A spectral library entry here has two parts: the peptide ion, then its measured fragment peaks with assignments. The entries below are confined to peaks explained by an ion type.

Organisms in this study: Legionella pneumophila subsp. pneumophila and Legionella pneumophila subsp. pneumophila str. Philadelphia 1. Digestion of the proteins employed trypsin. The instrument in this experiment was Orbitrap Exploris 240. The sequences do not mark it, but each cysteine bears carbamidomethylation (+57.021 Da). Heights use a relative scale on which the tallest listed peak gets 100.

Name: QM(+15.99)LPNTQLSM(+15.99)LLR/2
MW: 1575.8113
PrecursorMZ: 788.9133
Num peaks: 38
175.118 18 y1
212.102 23 b2-CH4SO
258.090 25 b2-H2O
259.074 59 b2-NH3
276.101 60 b2
288.203 7 y2
295.139 3 int(PNT-H2O)
313.151 11 int(PNT)
325.187 17 b3-CH4SO
371.174 20 b3-H2O
372.158 12 b3-NH3
389.185 17 b3
401.287 6 y3
441.209 7 int(PNTQ)
548.321 4 y4
562.824 11 y10-CH4SO++
571.357 9 y5-CH4SO
585.818 11 y10-H2O++
586.312 18 y10-NH3++
594.823 32 y10++
619.363 3 y11-CH4SO++
635.354 22 y5
642.855 3 y11-NH3++
651.366 7 y11++
684.303 3 b6-NH3
684.442 10 y6-CH4SO
779.907 25 parent-H2O++
876.496 16 y7
913.548 10 y8-CH4SO
977.541 17 y8
1027.586 10 y9-CH4SO
1091.583 16 y9
1124.641 98 y10-CH4SO
1170.632 4 y10-H2O
1171.620 8 y10-NH3
1188.640 100 y10
1237.727 23 y11-CH4SO
1301.724 21 y11
Probability: 0.99

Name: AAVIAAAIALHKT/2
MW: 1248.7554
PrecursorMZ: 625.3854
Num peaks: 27
143.082 20 b2
157.135 6 int(IA-CO)
185.127 7 int(IA)
185.166 18 int(VI-CO)
213.158 12 int(VI)
214.120 9 int(AAA)
214.154 6 a3
242.150 100 b3
248.160 13 y2
251.151 9 int(LH)
256.165 10 int(IAA)
266.160 19 int(HK)
284.197 7 int(AVI)
327.200 13 int(IAAA)
355.235 18 b4
385.219 34 y3
426.270 20 b5
450.284 8 int(ALHK)
497.312 6 b6
498.307 8 y4
568.343 10 b7
569.340 24 y5
682.423 12 y6
753.464 24 y7
824.498 43 y8
895.532 80 y9
1008.613 29 y10
Probability: 0.99

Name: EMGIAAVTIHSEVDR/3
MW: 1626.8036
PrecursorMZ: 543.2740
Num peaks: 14
175.118 70 y1
233.096 35 a2
242.151 23 int(GIA)
243.081 12 b2-H2O
343.197 10 int(AAVT)
371.677 33 y6++
413.185 17 b4-H2O
478.744 13 y8++
563.795 11 y10++
573.276 100 b6
599.311 19 y11++
605.283 39 y5
742.346 50 y6
956.472 20 y8
Probability: 0.99